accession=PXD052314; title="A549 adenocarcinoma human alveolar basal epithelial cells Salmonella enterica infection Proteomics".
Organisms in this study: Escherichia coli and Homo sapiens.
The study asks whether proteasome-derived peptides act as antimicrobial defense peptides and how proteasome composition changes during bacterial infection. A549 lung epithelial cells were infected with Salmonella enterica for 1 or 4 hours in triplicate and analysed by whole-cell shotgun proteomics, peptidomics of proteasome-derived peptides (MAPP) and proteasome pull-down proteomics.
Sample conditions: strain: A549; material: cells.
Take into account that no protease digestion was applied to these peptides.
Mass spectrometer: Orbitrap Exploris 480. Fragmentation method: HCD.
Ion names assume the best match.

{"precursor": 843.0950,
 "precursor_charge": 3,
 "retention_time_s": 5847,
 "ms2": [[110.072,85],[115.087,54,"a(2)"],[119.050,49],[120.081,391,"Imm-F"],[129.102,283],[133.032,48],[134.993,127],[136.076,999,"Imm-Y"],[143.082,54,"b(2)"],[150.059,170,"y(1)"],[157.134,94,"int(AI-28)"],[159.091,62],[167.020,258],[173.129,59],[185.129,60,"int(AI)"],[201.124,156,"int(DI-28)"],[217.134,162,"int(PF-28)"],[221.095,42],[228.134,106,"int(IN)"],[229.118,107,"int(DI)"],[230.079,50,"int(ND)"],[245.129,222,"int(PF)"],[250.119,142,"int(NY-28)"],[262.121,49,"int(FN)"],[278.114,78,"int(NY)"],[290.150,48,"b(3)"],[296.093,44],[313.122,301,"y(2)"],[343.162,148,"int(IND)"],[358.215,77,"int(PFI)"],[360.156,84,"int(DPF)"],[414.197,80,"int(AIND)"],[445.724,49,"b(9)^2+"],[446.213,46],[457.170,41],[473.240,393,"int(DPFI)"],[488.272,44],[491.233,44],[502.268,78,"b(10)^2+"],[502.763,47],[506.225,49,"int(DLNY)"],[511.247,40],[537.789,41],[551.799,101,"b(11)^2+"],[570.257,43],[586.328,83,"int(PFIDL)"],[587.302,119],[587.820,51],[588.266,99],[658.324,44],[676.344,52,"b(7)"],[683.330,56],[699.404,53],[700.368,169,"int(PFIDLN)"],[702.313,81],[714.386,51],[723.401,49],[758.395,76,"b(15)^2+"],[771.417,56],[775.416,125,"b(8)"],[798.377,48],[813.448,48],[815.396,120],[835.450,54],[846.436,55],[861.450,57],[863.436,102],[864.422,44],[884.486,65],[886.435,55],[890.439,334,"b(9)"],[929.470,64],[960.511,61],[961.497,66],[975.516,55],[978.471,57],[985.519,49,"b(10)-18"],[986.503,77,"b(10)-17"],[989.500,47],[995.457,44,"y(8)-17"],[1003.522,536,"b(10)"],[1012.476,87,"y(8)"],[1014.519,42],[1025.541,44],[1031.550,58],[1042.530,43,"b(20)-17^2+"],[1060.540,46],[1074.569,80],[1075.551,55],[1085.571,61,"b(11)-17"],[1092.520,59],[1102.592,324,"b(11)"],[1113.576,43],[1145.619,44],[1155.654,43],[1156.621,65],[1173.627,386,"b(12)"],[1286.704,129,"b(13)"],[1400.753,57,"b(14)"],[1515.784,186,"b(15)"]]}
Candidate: AAFNSGKVDIVAINDPFIDLNYM
Match probability: 90%
Molecular formula: C115H175N27O35S
Theoretical neutral mass: 2526.2465 Da
Backbone bonds with an ion: 13 of 22
Protein: Glyceraldehyde-3-phosphate dehydrogenase (GAPDH, P04406)
Residues: 21-43
Species: Homo sapiens
Observed mass: 2526.263 Da